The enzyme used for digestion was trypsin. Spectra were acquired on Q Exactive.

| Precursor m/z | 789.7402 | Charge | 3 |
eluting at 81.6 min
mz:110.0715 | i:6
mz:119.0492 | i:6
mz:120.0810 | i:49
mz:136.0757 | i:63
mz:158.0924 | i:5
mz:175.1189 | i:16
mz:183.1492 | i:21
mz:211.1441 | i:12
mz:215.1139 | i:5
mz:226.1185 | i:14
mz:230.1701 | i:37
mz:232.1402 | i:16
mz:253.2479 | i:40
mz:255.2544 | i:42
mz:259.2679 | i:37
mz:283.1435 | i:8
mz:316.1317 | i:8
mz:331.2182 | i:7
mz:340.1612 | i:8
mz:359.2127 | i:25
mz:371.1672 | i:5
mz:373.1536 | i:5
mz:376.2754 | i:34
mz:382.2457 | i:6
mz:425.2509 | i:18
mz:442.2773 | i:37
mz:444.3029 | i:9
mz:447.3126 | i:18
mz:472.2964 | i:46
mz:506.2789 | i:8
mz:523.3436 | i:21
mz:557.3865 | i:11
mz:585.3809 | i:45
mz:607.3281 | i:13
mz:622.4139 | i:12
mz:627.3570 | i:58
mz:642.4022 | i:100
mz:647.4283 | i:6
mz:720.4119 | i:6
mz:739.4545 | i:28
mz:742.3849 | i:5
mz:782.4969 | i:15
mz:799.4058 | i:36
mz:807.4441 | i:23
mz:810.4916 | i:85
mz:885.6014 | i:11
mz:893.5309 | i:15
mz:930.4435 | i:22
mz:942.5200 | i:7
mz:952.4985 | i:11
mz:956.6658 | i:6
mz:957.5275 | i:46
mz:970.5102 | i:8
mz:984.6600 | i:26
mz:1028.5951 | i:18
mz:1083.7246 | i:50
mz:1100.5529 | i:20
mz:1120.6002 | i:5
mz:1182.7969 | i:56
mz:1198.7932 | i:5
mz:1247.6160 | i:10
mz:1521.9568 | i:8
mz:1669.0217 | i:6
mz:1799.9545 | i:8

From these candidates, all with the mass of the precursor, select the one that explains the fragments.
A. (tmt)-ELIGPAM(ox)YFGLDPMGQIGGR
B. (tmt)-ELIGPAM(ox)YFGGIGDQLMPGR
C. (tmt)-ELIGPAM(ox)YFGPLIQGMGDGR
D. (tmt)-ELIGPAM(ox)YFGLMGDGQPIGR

D, namely (tmt)-ELIGPAM(ox)YFGLMGDGQPIGR. A count of matched b and y ions gives 13 for A, 12 for B, 12 for C and 17 for D.

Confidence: 99%
Matched peaks: 120.0810 imm F; 136.0757 imm Y; 158.0924 y1-NH3; 175.1189 y1; 183.1492 internal-PI-CO; 211.1441 internal-PI; 215.1139 y2-NH3; 226.1185 internal-QP; 230.1701 whole tag; 232.1402 y2; 316.1317 internal-PAM(ox); 331.2182 a1; 359.2127 b1; 373.1536 internal-GPAM(ox); 425.2509 y4-NH3; 442.2773 y4; 444.3029 a2; 472.2964 b2; 557.3865 a3; 585.3809 b3; 627.3570 y6; 642.4022 b4; 739.4545 b5; 742.3849 y7; 782.4969 a6; 799.4058 y8; 810.4916 b6; 893.5309 b7-CH4SO; 930.4435 y9; 957.5275 b7; 1100.5529 y11; 1120.6002 b8; 1247.6160 y12
Another precursor seems to contribute: (tmt)-FETLSYLPPLSDESIAK(tmt) [z=3] - 376.2754 y1; 447.3126 y2; 506.2789 b2; 607.3281 b3; 647.4283 y4; 720.4119 b4; 807.4441 b5; 970.5102 b6